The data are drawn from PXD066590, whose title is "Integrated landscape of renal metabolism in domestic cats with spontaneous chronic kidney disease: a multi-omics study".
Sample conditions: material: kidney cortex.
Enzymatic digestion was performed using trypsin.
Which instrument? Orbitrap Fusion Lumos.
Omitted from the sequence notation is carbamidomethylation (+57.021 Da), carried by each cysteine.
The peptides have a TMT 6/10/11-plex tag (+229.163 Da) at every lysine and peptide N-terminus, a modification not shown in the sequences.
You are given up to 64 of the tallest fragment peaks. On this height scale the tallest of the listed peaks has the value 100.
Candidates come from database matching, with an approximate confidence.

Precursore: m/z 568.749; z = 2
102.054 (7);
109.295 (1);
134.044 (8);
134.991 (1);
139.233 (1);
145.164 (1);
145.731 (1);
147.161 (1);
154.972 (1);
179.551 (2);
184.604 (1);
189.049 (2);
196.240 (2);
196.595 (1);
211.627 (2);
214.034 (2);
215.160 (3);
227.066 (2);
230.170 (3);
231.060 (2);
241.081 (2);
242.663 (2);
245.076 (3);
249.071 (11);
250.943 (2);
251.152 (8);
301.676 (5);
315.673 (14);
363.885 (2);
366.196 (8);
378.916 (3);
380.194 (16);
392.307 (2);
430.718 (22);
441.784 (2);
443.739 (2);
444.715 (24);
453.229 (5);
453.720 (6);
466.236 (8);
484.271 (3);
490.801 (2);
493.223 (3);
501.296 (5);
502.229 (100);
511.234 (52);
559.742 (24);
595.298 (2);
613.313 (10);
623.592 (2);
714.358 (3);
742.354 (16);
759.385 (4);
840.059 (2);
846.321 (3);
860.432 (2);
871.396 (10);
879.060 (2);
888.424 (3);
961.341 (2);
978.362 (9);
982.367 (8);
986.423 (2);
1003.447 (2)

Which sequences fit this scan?
- RDEEEDD: very likely

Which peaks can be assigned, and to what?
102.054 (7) [immonium E];
109.295 (1) [unknown];
134.044 (8) [y1];
134.991 (1) [unknown];
139.233 (1) [unknown];
145.164 (1) [unknown];
145.731 (1) [unknown];
147.161 (1) [unknown];
154.972 (1) [unknown];
179.551 (2) [unknown];
184.604 (1) [unknown];
189.049 (2) [unknown];
196.240 (2) [unknown];
196.595 (1) [unknown];
211.627 (2) [unknown];
214.034 (2) [unknown];
215.160 (3) [unknown];
227.066 (2) [internal DE-H2O];
230.170 (3) [whole tag];
231.060 (2) [y2-H2O];
241.081 (2) [unknown];
242.663 (2) [unknown];
245.076 (3) [internal DE];
249.071 (11) [y2];
250.943 (2) [unknown];
251.152 (8) [unknown];
301.676 (5) [unknown];
315.673 (14) [unknown];
363.885 (2) [unknown];
366.196 (8) [unknown];
378.916 (3) [unknown];
380.194 (16) [b4^2+];
392.307 (2) [unknown];
430.718 (22) [unknown];
441.784 (2) [unknown];
443.739 (2) [unknown];
444.715 (24) [b5^2+];
453.229 (5) [unknown];
453.720 (6) [unknown];
466.236 (8) [unknown];
484.271 (3) [b2-NH3];
490.801 (2) [unknown];
493.223 (3) [b6-H2O^2+];
501.296 (5) [b2];
502.229 (100) [b6^2+];
511.234 (52) [unknown];
559.742 (24) [precursor-H2O^2+];
595.298 (2) [unknown];
613.313 (10) [b3-NH3];
623.592 (2) [unknown];
714.358 (3) [unknown];
742.354 (16) [b4-NH3];
759.385 (4) [b4];
840.059 (2) [unknown];
846.321 (3) [unknown];
860.432 (2) [a5];
871.396 (10) [b5-NH3];
879.060 (2) [unknown];
888.424 (3) [b5];
961.341 (2) [unknown];
978.362 (9) [unknown];
982.367 (8) [unknown];
986.423 (2) [b6-NH3];
1003.447 (2) [b6]